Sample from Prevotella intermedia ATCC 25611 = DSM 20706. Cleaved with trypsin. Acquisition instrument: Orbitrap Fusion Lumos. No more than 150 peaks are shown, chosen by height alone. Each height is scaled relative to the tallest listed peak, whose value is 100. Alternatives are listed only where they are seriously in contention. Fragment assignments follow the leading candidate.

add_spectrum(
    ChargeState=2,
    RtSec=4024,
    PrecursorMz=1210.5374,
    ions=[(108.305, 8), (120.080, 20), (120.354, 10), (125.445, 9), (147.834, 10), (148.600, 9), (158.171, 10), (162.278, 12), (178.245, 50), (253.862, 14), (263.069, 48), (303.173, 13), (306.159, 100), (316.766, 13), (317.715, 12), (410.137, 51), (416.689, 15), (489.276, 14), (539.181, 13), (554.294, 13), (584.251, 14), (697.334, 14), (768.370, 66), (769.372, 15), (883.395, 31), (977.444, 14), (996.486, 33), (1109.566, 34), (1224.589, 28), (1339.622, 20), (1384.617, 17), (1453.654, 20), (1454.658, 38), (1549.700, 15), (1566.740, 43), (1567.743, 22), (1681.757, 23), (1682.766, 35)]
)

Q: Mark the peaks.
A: imm. F = 120.080, b2+ = 263.069, y2+ = 306.159, b3+ = 410.137, b4+ = 539.181, y4+ = 584.251, y5+ = 697.334, y6+ = 768.370, y6+ 13C = 769.372, y7+ = 883.395, y8+ = 996.486, y9+ = 1109.566, y10+ = 1224.589, y11+ = 1339.622, y12+ = 1453.654, y13-NH3+ = 1549.700, y13+ = 1566.740, y13+ 13C = 1567.743, y14+ = 1681.757, y14+ 13C = 1682.766

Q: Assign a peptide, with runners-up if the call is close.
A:
1) M[Oxidation]DFESLDLNDDILDALYDMR	0.99

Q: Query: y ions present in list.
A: y2, y4, y5, y6, y7, y8, y9, y10, y11, y12, y13 and y14.

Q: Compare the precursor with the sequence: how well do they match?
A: Calculation gives m/z 1210.5352, hence an error of +1.8 ppm.

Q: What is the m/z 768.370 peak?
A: m/z: 768.370 | Ion: y6+ | Description: the last 6 residues (ALYDMR), charge 1+

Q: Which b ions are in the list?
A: b2, b3 and b4.